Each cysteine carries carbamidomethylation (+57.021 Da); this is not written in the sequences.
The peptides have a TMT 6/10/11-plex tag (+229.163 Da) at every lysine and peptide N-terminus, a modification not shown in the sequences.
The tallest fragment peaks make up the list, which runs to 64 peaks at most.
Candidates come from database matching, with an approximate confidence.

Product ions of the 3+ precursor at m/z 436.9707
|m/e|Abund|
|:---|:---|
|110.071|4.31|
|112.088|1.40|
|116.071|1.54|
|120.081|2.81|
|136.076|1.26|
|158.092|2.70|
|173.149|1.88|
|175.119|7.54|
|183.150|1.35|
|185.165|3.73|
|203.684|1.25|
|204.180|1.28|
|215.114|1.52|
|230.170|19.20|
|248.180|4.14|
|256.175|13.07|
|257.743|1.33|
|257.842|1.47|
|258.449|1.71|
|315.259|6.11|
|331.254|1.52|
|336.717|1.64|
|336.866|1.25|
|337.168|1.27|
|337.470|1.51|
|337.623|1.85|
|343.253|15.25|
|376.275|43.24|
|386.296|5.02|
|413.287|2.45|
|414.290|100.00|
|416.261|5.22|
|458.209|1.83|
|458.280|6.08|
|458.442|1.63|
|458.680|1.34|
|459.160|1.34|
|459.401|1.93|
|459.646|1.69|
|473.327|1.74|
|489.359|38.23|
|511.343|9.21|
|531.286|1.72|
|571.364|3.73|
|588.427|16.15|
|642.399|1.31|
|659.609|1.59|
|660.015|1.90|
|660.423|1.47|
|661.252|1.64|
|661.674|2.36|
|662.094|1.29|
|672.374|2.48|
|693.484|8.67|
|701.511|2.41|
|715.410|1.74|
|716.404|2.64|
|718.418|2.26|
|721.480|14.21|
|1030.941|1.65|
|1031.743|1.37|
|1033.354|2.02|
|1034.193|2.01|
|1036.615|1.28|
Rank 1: LAPPLVIK
Confidence: 99%
Modifications: only the fixed ones
Elemental formula: C58[13C]8H115N11[15N]2O13
Calculated mass: 1307.8946 Da
Explained intensity: 69%
Backbone bonds with an ion: 7 of 7
From protein: Ornithine aminotransferase, mitochondrial (Oat, P29758)
Protein's organism: Mus musculus
Observed mass: 1307.890 Da
Ions assigned:
ion	m/z
cleaved tag	230.170
a1	315.259
b1	343.253
y1	376.275
a2	386.296
b2	414.290
y2	489.359
b3	511.343
y3	588.427
a5	693.484
y4	701.511
b5	721.480

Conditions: organism=Mus musculus. The sample: material: primary lung fibroblasts; tmt channels: control, hypoosmotic, hyperosmotic, low temperature, high temperature (duplicates) mixed in one run. Proteolysis: trypsin. Spectra were recorded on Q Exactive using HCD fragmentation.